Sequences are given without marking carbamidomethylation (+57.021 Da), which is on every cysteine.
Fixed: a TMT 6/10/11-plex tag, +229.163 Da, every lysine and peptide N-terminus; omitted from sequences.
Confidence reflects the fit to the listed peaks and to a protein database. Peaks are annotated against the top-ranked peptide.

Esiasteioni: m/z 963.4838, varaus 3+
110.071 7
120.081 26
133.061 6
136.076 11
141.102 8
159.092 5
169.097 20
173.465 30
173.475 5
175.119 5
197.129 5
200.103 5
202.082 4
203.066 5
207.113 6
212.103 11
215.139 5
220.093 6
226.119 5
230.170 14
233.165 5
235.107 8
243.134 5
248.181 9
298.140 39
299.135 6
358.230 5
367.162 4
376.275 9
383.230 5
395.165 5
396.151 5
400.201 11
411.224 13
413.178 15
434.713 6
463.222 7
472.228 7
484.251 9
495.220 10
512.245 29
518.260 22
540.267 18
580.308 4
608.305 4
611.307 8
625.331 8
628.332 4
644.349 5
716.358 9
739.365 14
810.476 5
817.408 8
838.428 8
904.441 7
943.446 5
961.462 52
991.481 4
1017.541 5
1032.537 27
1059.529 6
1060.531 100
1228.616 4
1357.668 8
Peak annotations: [(133.061, "y1"), (220.093, "y2"), (367.162, "y3"), (991.481, "y9"), (358.230, "b2"), (518.260, "b3"), (716.358, "b5"), (817.408, "b6"), (904.441, "b7"), (961.462, "b8"), (1060.531, "b9"), (1228.616, "b11"), (1357.668, "b12"), (202.082, "y2-H2O"), (203.066, "y2-NH3"), (463.222, "y4-NH3"), (943.446, "b8-H2O"), (1032.537, "a9"), (298.140, "int(PAE)"), (299.135, "int(PNS)"), (411.224, "int(PAEI)"), (413.178, "int(PNSN)"), (512.245, "int(PNSNV)"), (540.267, "int(PAEIE)"), (611.307, "int(PAEIEA)"), (625.331, "int(PNSNVI)"), (120.081, "immonium F"), (230.170, "intact tag")]
ID: GACPTTSGVPAEIEAQVPNSNVIFSN (0.99)
Chemical formula: C121[13C]4H199N32[15N]O43S
Mass error: +2.5 ppm
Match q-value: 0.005
Protein match: Glucanase (CTHT_0031000, G0S477)
Organism: Chaetomium thermophilum
Peptide ends: one end was not made by the enzyme
Order not fixed by the main ion series: G1-A2, P4-T5, P10-A11, I13-V17, P18-I23

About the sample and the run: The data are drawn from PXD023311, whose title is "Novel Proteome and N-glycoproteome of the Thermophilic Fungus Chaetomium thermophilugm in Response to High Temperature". Sample from Thermochaetoides thermophila. Sample details: strain: CGMCC 3.17990; material: mycelium; medium: CCM medium; time: 3 days growth; temperature: 30, 50 and 55 °C mixed in one TMT set; fraction: 2. Digested with trypsin. The instrument was Q Exactive Plus, and the fragmentation method was HCD.